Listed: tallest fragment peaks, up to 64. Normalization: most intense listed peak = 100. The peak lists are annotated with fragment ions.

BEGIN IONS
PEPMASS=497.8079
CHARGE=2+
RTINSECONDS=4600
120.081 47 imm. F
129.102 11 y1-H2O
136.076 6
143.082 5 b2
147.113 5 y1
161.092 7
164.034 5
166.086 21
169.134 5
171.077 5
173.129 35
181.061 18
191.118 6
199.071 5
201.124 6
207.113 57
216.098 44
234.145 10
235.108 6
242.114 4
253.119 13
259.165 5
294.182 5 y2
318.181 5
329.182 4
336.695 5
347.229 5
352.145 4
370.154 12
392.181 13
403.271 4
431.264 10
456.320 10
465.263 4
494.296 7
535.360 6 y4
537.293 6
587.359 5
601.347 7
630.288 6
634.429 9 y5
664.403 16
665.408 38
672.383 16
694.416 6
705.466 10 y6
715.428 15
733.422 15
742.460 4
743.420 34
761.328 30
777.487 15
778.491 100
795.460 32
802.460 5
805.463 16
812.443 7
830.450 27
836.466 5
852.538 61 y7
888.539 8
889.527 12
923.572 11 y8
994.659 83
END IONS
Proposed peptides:
1) AAFAVKLFK 0.99
Molecular formula: C50H79N11O10
Monoisotopic mass: 993.6011 Da
Error: +0.1 ppm
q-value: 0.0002
Protein: eIF5-mimic protein 2 (BZW1, Q7L1Q6)
Residues: 183-191
Stretches of unproven order: K6-L7
Likely co-fragmented peptide: SQLGIFISK (2+), giving b2 216.098, y2 234.145, b3 329.182, y3 347.229, y4 494.296, y6 664.403, y7 777.487

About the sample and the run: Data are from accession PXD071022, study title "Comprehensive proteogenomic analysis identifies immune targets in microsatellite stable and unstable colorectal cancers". The sample originates from Homo sapiens. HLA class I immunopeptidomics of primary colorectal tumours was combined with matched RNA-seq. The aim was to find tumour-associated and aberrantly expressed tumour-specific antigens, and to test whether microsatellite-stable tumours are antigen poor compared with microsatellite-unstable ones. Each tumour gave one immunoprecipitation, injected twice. Sample conditions: material: primary tumor tissue (colon); clinical group: colorectal adenocarcinoma; extract: HLA class I peptides (W6/32 immunoprecipitation). Keep in mind that nobody digested this sample with a protease before measuring it. Which instrument? Orbitrap Ascend.